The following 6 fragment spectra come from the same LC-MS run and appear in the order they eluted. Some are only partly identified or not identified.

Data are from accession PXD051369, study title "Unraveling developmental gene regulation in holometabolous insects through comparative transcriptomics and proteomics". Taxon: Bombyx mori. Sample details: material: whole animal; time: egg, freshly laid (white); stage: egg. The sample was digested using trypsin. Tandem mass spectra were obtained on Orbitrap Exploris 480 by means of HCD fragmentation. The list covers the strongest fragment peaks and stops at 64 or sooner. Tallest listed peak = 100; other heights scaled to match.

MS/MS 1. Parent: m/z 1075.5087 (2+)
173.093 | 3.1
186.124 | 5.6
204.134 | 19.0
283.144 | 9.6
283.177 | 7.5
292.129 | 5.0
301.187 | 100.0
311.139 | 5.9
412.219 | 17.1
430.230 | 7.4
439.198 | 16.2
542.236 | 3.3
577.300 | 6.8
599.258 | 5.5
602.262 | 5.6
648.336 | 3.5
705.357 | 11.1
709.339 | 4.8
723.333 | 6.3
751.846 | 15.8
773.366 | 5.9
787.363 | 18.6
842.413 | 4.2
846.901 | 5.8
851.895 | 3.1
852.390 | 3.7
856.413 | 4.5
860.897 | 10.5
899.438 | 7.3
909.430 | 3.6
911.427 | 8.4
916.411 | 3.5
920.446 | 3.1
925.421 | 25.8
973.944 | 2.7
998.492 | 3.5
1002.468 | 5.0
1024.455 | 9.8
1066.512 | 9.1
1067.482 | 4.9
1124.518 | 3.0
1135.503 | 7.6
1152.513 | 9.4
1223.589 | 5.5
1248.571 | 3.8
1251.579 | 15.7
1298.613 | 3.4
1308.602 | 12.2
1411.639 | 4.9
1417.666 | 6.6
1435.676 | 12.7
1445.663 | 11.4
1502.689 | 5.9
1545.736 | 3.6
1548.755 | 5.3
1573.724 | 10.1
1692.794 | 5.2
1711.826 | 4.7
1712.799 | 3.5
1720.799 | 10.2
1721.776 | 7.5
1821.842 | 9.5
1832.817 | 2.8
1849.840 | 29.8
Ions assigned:
- y2 +GK, 204.134
- y3 +P, 301.187
- y4 +E, 430.230
- y5 +F, 577.300
- y6 +A, 648.336
- y7 +G, 705.357
- y8 +H, 842.413
- y9 +G, 899.438
- y13, 1435.676
- y14 +I, 1548.755
- y15 +Y, 1711.826
- y15++, 856.413
- y16++ +Q, 920.446
- b2 +FY, 311.139
- b3 +Q, 439.198
- b4 +Y, 602.262
- b6 +IH[Carbamidomethyl], 909.430
- b7 +D, 1024.455
- b8 +Q, 1152.513
- b9 +V, 1251.579
- b10 +G, 1308.602
- b11 +H, 1445.663
- b11++, 723.333
- b12 +G, 1502.689
- b12++, 751.846
- b13 +A, 1573.724
- b13++, 787.363
- b14 +F, 1720.799
- b14++, 860.897
- b15 +E, 1849.840
- b15++, 925.421
- b16++ +P, 973.944
- y2-H2O, 186.124
- y3-H2O, 283.177
- y4-H2O, 412.219
- y12-H2O, 1223.589
- y13-H2O, 1417.666
- y13-H2O++, 709.339
- b14-H2O++, 851.895
- b14-NH3++, 852.390
- b15-NH3, 1832.817
- b15-H2O++, 916.411
- a2, 283.144
- a8, 1124.518
- a14, 1692.794
- a15, 1821.842
- parent-H2O++, 1066.512
- int. YQ, 292.129
Sequence: FYQYIH[Carbamidomethyl]DQVGHGAFEPGK
Match probability: 0.45
Alternative assignments: FYQYIHD[Carbamidomethyl]QVGHGAFEPGK 0.30
The fragments leave the site open.

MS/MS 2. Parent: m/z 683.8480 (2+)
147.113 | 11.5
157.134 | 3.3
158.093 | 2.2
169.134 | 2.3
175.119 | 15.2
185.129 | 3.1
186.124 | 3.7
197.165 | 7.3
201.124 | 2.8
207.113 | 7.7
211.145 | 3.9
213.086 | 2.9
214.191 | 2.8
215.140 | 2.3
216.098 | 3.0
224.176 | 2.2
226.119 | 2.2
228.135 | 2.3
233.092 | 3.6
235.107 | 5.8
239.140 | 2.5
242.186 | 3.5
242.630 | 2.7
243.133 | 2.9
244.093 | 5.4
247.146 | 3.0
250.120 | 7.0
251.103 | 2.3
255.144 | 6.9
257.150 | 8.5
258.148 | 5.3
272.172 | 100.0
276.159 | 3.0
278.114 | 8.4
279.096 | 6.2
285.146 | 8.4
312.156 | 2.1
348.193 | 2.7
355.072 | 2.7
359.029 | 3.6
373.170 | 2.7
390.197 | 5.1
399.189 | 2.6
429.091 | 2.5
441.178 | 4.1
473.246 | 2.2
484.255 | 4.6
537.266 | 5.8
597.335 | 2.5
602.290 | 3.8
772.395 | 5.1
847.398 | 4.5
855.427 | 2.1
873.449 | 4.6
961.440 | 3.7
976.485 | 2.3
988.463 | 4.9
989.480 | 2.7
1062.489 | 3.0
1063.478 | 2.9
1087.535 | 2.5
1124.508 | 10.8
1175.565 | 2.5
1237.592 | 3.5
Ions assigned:
- y1 +K, 147.113
- y2 +E, 276.159
- y3 +N, 390.197
- y4 +F, 537.266
- y6 +YF, 847.398
- y7 +N, 961.440
- y8 +Y, 1124.508
- y9 +I, 1237.592
- b2 +KI, 242.186
- b7, 976.485
- y2-H2O, 258.148
- y3-NH3, 373.170
- b2-H2O, 224.176
- a2, 214.191
Sequence: KIYNYFFNEK via the M+1 peak
Match probability: 0.99
Modified residues: none
Elemental formula: C67H92N14O17
Calculated monoisotopic mass: 1364.6765 Da
Share of listed intensity explained: 18%
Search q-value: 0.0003
Protein: Mitochondrial cardiolipin hydrolase (A0A8R1WPB5)
Residues: 25-34

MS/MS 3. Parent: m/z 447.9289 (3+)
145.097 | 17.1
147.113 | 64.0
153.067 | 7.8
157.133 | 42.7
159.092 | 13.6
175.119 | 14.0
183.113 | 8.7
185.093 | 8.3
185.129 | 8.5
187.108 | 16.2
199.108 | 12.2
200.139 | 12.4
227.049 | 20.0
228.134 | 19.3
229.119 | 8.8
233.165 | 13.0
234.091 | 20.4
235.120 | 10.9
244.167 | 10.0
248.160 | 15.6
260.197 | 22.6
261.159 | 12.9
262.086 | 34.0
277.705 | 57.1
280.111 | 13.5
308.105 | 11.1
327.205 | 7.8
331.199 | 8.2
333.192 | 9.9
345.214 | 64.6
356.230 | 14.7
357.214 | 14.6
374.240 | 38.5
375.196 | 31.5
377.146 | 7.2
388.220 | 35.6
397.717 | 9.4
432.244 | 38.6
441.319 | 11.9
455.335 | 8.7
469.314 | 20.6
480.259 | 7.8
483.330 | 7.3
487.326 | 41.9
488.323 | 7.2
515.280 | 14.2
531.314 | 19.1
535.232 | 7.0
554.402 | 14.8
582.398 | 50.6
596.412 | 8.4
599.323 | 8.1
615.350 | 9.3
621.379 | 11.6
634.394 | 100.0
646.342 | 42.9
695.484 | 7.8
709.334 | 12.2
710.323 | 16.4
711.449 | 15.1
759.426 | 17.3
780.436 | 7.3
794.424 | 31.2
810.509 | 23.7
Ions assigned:
- y1 +K, 147.113
- y4 +PGS, 388.220
- y6 +NL, 615.350
- b4, 515.280
Sequence: DK[Carbamidomethyl]TLIVNLPGSK
Match probability: 0.30

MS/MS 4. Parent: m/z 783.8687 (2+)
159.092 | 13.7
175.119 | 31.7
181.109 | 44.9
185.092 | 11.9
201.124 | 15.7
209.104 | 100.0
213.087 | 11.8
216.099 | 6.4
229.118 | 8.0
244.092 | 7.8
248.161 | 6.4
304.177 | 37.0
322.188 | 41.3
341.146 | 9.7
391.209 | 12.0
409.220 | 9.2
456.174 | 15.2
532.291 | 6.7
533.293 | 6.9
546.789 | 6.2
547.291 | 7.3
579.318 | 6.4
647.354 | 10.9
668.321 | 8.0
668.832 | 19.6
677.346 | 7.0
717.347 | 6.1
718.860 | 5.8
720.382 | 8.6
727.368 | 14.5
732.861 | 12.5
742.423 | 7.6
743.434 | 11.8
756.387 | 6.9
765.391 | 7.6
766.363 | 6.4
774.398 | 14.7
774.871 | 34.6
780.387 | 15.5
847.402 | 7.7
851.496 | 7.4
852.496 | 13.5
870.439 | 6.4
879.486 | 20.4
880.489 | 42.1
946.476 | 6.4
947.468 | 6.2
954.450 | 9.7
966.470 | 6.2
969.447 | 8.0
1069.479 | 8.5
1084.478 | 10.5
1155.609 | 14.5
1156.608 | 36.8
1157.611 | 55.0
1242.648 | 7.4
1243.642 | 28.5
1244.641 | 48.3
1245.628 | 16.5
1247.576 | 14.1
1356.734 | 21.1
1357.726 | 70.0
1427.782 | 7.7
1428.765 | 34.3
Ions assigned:
- y1 +R, 175.119
- y8, 969.447
- y9 +D, 1084.478
- b2 +PS, 185.092
- parent-H2O++, 774.871
Sequence: PSANLDNFMSDSLR
Match probability: 0.35

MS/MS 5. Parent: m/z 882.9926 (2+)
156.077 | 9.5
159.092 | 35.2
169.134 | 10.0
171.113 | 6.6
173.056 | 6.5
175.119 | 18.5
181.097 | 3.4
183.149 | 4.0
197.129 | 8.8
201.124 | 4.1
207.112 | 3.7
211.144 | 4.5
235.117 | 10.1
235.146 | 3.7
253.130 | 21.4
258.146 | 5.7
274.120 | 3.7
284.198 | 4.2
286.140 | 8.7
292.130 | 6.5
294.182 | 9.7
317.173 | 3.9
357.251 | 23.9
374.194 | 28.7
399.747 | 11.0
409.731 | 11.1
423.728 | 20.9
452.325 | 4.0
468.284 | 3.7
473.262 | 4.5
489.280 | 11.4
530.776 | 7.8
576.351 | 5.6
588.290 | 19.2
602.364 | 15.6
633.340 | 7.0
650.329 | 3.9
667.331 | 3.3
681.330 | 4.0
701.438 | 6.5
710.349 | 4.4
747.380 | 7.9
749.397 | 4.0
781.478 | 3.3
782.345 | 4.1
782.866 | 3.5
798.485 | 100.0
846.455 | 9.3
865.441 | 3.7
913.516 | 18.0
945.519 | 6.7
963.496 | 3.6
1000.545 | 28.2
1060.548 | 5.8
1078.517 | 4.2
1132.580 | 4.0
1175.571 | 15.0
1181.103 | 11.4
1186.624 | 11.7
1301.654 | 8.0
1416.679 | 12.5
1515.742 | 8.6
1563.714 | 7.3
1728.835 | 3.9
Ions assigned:
- y1 +H, 156.077
- y2 +P, 253.130
- y5 +PIL, 576.351
- b2 +AV, 171.113
- b3 +L, 284.198
Sequence: AVLEC[Carbamidomethyl]FEVIKPILPH
Match probability: 0.35

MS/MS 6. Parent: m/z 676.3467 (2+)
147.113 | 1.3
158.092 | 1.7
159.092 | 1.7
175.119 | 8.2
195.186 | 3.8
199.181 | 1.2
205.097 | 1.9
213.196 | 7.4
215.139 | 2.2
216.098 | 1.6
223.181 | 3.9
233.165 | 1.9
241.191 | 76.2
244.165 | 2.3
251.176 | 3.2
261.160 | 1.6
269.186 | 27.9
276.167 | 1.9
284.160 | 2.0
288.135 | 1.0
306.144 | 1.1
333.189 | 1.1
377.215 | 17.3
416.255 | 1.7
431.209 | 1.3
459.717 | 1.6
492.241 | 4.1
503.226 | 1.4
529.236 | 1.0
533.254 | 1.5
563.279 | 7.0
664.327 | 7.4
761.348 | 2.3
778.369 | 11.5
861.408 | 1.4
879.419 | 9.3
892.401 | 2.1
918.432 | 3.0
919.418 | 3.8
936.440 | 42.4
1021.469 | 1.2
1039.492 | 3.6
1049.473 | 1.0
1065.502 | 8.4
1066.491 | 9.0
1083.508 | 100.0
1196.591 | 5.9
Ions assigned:
- y1 +R, 175.119
- y2 +T, 276.167
- y3 +T, 377.215
- y4 +D, 492.241
- y5 +A, 563.279
- y6 +T, 664.327
- y7 +N, 778.369
- y8 +T, 879.419
- y9 +G, 936.440
- y10 +F, 1083.508
- y11 +I, 1196.591
- b2 +[Acetyl]-II, 269.186
- b3 +F, 416.255
- y1-NH3, 158.092
- y7-NH3, 761.348
- y8-H2O, 861.408
- y8-H2O++, 431.209
- y9-H2O, 918.432
- y9-NH3, 919.418
- y9-H2O++, 459.717
- y10-H2O, 1065.502
- y10-NH3, 1066.491
- y10-H2O++, 533.254
- b2-H2O, 251.176
- a2, 241.191
- int. FG, 205.097
- int. TN, 216.098
- int. IF-CO, 233.165
- int. IF, 261.160
- int. FGT-H2O, 288.135
- int. FGT, 306.144
Sequence: [Acetyl]-IIFGTNTADTTR
Match probability: 0.80